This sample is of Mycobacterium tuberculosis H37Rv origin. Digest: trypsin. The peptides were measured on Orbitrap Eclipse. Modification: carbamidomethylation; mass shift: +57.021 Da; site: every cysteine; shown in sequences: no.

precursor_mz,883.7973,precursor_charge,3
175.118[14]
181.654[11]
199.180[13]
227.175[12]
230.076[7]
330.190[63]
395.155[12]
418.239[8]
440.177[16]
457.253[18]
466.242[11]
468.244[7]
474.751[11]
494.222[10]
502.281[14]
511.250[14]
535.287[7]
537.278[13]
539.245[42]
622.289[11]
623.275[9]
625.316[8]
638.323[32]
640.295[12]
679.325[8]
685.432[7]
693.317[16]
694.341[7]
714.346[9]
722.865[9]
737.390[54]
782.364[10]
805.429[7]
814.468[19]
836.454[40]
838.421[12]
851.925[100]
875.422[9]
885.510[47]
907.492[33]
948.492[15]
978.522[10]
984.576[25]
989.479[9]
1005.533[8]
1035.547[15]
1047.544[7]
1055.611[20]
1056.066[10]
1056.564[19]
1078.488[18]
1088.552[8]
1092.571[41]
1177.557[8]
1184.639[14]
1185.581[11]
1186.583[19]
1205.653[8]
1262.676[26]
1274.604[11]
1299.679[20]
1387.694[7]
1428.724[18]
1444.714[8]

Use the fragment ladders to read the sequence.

The neutral mass is 2648.370 Da for the 3+ precursor at m/z 883.7973.

y ladder, read from the C-terminal end, beginning with water plus a proton (19.018):
y1 175.118: +156.100 = R
y3 466.242: +291.124 = possibly Q + Y (order not shown)
y4 537.278: +71.036 = A
y5 638.323: +101.045 = T
y6 737.390: +99.067 = V
y7 836.454: +99.064 = V
y8 907.492: +71.038 = A
y9 978.522: +71.030 = A
y10 1035.547: +57.025 = G
y11 1092.571: +57.024 = G
y12 1205.653: +113.082 = L/I
y13 1262.676: +57.023 = G
Subtracting the last y ion from MH+: 1386.70 = an open gap

Take a proton (1.007) as the start and read the b series from the N-terminus:
b(n) 440.177: +439.170 = an open gap
b(n) 539.245: +99.068 = V
b(n) 640.295: +101.050 = T
b(n) 782.364: +142.069 = possibly A + A
b(n) 1274.604: +492.240 = an open gap
b(n) 1387.694: +113.090 = L/I
b(n) 1444.714: +57.020 = G

Combined: {439.170}VT{142.069}{492.240}LGLGGAAVVTA{291.124}R. These steps give only the mass of each gap. L = Leu or Ile.

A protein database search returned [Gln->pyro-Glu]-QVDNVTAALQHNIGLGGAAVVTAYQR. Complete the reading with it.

439.170: [Gln->pyro-Glu]-QVDN, 439.170 by calculation
142.069: AA, 142.074 by calculation
492.240: LQHN, 492.244 by calculation
291.124: YQ, 291.122 by calculation
Its calculated mass is 2648.367 Da, and the precursor gives 2648.370.

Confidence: high, 99%
Peaks accounted for:
* 737.390 = y6
* 539.245 = b5
* 1092.571 = y11
* 836.454 = y7
* 907.492 = y8
* 638.323 = y5
* 1262.676 = y13
* 1056.564 = y21^2 isotope
* 693.317 = b7-H2O
* 440.177 = b4
* 948.492 = b20-NH3^2
* 1035.547 = y10
* 175.118 = y1
* 511.250 = a5
* 537.278 = y4
* 640.295 = b6
* 1274.604 = b12
* 622.289 = b6-H2O
* 466.242 = y3
* 1056.066 = y21^2
* 782.364 = b8
* 978.522 = y9
* 623.275 = b6-NH3
* 722.865 = b14^2
* 714.346 = b14-NH3^2
* 1444.714 = b14
* 1005.533 = y20^2
* 1205.653 = y12
* 230.076 = internal-DN
* 694.341 = b13^2
* 1047.544 = y21-NH3^2
* 1387.694 = b13
* 805.429 = y16-NH3^2